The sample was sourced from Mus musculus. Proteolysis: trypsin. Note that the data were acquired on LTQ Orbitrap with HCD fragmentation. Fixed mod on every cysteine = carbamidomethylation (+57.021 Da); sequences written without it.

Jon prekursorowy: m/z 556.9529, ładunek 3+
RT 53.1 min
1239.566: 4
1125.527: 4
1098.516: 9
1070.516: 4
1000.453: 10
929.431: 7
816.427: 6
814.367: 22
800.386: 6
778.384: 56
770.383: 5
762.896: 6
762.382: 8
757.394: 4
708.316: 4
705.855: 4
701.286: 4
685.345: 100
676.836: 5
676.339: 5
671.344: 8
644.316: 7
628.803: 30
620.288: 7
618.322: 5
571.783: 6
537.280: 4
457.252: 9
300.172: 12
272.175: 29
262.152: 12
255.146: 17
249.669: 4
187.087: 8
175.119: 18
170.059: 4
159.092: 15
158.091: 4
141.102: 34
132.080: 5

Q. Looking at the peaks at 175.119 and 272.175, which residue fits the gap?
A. Spacing 97.056 -> proline (P), residue mass 97.053.

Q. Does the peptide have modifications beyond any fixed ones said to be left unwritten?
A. No, nothing to report.

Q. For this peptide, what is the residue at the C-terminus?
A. Arginine, i.e. R.

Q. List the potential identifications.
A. IWLNGREEDVGQPR (99%)

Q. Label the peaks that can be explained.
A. y1-NH3 (158.091), immonium W (159.092), y1 (175.119), y2-NH3 (255.146), y2 (272.175), b2 (300.172), y4 (457.252), y10++ (571.783), y11-NH3++ (620.288), y11++ (628.803), y6 (671.344), y12-H2O++ (676.339), y12-NH3++ (676.836), y12++ (685.345), y13++ (778.384), y7 (800.386), y8 (929.431), y10-NH3 (1125.527), y11-NH3 (1239.566)

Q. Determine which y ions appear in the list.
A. y1, y2, y4, y6, y7, y8, y10, y11, y12 and y13.

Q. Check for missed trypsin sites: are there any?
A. After R6; 1 in total.

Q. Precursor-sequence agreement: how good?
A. Calculated m/z: 556.9533; error: -0.7 ppm.